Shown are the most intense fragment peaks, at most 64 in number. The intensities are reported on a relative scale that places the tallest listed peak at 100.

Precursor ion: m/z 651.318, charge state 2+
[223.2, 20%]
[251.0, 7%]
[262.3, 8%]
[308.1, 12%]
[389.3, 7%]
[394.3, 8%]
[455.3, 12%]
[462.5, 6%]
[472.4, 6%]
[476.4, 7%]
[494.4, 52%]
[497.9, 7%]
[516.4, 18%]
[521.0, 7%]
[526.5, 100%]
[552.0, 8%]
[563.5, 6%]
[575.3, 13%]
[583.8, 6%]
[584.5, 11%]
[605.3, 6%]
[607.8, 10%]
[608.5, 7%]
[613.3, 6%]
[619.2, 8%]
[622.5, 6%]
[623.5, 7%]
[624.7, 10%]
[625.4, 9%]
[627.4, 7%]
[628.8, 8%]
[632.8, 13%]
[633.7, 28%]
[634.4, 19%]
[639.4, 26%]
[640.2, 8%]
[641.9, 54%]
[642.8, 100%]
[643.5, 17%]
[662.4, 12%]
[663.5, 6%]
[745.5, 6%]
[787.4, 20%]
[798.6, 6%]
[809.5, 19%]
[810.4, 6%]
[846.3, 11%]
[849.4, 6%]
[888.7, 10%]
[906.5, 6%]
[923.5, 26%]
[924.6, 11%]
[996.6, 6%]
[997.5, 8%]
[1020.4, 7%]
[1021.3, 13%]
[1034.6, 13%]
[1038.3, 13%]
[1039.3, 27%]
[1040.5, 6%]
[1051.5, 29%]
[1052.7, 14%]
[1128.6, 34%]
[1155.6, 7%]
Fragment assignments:
m/z 526.5: y9(2+)
m/z 642.8: parent-18(2+)
m/z 1051.5: y9
m/z 923.5: y7
m/z 223.2: a2
m/z 809.5: y6
m/z 1052.7: y9 13C
m/z 575.3: y4
m/z 1034.6: y9-17
m/z 662.4: y5
m/z 308.1: b3
m/z 924.6: y7 13C
m/z 607.8: y10(2+)
m/z 640.2: b6
m/z 497.9: y8(2+)
m/z 1155.6: b10
m/z 389.3: y3
m/z 251.0: b2
m/z 906.5: y7-17
m/z 462.5: y7(2+)
m/z 663.5: y5 13C
m/z 810.4: y6 13C
Leading candidate: SYGANFSWNKK [very strong, 99%]
Elemental formula: C60H84N16O17; Measured neutral mass: 1300.621 Da; Residues whose order the peaks leave open: N9-K10

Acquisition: Material from Magallana gigas was analysed. Sample details: material: gill mitochondria. Enzymatic digestion was performed using trypsin. Fragmented using CID. Low-resolution MS/MS; allow 0.5 m/z on fragment masses.